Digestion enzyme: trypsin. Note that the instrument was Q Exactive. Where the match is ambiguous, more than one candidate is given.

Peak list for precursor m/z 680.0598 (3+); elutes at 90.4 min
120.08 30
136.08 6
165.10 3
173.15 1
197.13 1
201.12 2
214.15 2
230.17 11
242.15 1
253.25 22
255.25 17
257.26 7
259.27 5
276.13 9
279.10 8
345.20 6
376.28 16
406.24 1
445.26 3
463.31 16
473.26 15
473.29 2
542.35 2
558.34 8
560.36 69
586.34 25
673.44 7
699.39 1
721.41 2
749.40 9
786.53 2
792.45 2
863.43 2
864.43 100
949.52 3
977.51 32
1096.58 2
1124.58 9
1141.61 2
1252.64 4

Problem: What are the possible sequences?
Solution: (tmt)-DQIYDIFQLLPSK(tmt)
Probability: 99%

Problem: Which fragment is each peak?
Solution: 120.08 F immonium; 136.08 Y immonium; 214.15 int(QI-CO); 230.17 whole tag; 242.15 int(QI); 276.13 int(FQ); 279.10 int(YD); 345.20 b1; 376.28 y1; 445.26 a2; 463.31 y2; 473.26 b2; 542.35 y3-H2O; 558.34 a3; 560.36 y3; 586.34 b3; 673.44 y4; 721.41 a4; 749.40 b4; 786.53 y5; 864.43 b5; 949.52 a6; 977.51 b6; 1096.58 a7; 1124.58 b7; 1252.64 b8